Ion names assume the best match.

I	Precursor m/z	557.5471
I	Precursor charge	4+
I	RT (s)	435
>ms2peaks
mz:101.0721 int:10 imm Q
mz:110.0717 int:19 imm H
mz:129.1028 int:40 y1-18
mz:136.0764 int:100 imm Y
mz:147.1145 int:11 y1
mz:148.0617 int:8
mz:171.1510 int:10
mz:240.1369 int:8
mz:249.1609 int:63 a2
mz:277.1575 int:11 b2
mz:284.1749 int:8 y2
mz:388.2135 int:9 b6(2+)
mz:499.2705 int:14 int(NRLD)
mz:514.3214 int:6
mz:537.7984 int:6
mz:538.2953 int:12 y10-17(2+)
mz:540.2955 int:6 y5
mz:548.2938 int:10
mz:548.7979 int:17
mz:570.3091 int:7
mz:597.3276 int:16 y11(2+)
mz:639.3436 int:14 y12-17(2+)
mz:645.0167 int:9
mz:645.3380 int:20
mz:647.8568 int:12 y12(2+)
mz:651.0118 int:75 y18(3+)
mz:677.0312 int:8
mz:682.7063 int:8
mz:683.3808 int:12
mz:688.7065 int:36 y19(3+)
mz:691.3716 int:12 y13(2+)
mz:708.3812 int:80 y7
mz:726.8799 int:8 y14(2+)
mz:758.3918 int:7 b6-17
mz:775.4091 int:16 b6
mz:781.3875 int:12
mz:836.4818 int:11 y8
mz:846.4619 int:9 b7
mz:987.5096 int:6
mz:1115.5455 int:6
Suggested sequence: YINRLDASTTQQKPANAAHK
How sure: secure
PTMs: none | Chemical formula: C95H155N31O31 | Precursor error: +3.9 ppm | Share of listed intensity explained: 80% | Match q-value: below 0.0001 | Protein match: Prepilin-type N-terminal cleavage/methylation domain protein (DEACI_1539, A0A8S0XBT5) | Neutral mass: 2226.159 Da

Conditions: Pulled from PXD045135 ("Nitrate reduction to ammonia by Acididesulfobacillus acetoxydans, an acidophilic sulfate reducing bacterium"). Origin (species): Acididesulfobacillus acetoxydans. Conditions of this sample: strain: DSM 29876; material: cells; medium: anoxic basal medium with glycerol and yeast extract; time: mid-exponential phase; treatment: nitrate as electron acceptor (20 mM nitrate). Protein cleavage by trypsin. These are HCD spectra acquired on Orbitrap Exploris 480.